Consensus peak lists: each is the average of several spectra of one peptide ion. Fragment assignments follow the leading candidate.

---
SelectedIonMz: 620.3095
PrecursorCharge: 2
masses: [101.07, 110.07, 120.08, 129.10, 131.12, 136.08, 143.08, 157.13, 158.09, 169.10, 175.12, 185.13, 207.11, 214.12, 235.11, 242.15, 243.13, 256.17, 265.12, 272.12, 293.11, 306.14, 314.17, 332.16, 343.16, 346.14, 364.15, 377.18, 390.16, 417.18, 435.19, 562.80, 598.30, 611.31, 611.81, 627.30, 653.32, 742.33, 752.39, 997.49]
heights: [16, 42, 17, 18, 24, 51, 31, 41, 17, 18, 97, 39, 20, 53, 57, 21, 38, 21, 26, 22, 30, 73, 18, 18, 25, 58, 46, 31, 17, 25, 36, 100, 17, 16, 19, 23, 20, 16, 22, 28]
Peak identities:
175.12: y1+
627.30: y4+
742.33: y5+
997.49: y8+
243.13: b2+
314.17: b3+
158.09: y1-NH3+
256.17: AAL internal
272.12: Q[+0.9840]AA internal
110.07: immonium H
Proposed peptides: {"IQ[+0.9840]AALDEWHR": 0.99}
Modified residues: deamidation on Q2 | Formula: C55H82N16O17 | Theoretical neutral mass: 1238.6044 Da | Explained intensity: 25% | Backbone bonds with an ion: 5 of 9 | Protein match: Malate synthase G (glcB, P37330) | Protein positions: 60-69 | Species: Escherichia coli | Stretches of unproven order: I1-Q2, A4-L5, E7-H9

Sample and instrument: Biological source: Escherichia coli. Fragmentation type: HCD.